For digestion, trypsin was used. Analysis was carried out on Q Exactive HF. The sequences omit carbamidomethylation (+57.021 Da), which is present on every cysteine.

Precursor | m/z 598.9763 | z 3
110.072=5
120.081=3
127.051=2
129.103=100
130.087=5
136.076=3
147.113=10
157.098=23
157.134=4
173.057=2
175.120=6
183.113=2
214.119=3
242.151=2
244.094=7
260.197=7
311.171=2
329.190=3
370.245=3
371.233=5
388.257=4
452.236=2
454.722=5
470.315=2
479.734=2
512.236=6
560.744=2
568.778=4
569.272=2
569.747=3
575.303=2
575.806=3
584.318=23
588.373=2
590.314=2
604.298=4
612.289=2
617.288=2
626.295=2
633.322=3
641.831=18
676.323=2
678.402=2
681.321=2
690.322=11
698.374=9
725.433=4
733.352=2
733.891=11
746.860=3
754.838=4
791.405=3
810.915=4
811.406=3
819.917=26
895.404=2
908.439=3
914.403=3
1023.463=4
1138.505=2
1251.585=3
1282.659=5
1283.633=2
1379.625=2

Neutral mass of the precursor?
From (m/z − 1.00728) × 3 we get 1793.907 Da.

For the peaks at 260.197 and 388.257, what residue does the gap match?
It works out to 128.060, which fits glutamine (Q) (residue mass 128.059).

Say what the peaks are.
- y1, 147.113
- y2, 260.197
- y3, 388.257
- y5, 588.373
- y6, 725.433
- y10^2+, 584.318
- y11, 1282.659
- y11^2+, 641.831
- y12^2+, 698.374
- y13^2+, 733.891
- y14^2+, 791.405
- y15^2+, 819.917
- b2, 157.098
- b3, 214.119
- y1-17, 130.087
- y3-18, 370.245
- y3-17, 371.233
- y10-17^2+, 575.806
- y11-17^2+, 633.322
- y15-18^2+, 810.915
- y15-17^2+, 811.406
- a2, 129.103
- int GD, 173.057
- int IQ, 242.151
- int GDA, 244.094
- Imm-H, 110.072

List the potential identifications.
GVGDAIN[+0.9840]NGRDHSIQIK (high); alternatively GVGDAINN[+0.9840]GRDHSIQIK (very low)
Positional isomers that this scan does not fully resolve.

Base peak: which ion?
m/z 129.103: a2, the first 2 residues (GV), charge 1+, minus CO.

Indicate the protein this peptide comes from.
Laminin subunit alpha-3 (LAMA3, Q16787), residues 2669 to 2685.